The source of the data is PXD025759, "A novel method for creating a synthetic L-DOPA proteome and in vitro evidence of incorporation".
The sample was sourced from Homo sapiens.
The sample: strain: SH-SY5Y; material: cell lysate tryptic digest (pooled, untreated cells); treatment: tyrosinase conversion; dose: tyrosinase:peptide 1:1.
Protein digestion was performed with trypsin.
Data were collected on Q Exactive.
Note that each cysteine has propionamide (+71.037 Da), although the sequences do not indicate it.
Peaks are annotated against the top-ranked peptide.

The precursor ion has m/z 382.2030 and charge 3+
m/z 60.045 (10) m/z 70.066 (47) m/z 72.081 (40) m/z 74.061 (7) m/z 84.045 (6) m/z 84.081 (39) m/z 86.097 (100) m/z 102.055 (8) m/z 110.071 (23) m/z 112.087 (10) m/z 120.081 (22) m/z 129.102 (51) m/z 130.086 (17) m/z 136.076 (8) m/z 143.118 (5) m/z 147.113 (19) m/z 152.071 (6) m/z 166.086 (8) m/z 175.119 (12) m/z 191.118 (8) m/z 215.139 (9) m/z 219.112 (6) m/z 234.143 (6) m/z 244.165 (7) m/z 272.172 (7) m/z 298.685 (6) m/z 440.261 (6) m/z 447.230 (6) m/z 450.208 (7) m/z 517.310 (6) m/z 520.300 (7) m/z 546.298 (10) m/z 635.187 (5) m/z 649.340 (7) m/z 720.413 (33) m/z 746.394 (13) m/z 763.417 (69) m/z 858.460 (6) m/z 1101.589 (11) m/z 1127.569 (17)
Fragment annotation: none
Best hit: unassigned